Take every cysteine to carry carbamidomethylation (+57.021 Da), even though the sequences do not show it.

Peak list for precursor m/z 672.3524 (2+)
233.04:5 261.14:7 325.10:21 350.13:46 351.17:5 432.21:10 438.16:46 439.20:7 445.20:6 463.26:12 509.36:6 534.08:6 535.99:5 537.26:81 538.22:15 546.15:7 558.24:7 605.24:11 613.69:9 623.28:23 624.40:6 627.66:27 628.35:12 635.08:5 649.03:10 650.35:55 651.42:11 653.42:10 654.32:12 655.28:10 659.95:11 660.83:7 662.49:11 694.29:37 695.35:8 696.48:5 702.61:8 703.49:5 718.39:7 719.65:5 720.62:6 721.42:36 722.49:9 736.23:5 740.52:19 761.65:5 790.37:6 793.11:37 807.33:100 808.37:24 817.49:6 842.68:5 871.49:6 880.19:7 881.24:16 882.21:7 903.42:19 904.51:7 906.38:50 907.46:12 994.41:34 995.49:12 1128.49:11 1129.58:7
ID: GD[-18.0106]LGLVIACLPYA - probable, 85%
Formula: C62H98N14O17S
Share of listed intensity explained: 64%
Bond coverage: 7 of 12
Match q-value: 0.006
Labelled peaks:
- y7, 807.33
- b6, 537.26
- b7, 650.35
- y8, 906.38
- b5, 438.16
- y3, 350.13
- y6, 694.29
- b8, 721.42
- b10, 994.41
- y7 13C, 808.37
- y5, 623.28
- b4, 325.10
- b6 13C, 538.22
- y8 13C, 907.46
- b10 13C, 995.49
- y4, 463.26
- b7 13C, 651.42
- y5-H2O, 605.24
- b8 13C, 722.49
- y6 13C, 695.35
- b5 13C, 439.20
- a6, 509.36
- y5 13C, 624.40
- y4-H2O, 445.20
- y3 13C, 351.17

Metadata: Cleavage enzyme: trypsin. MS used: LTQ Orbitrap Velos. Fragment tolerance: 0.5 m/z.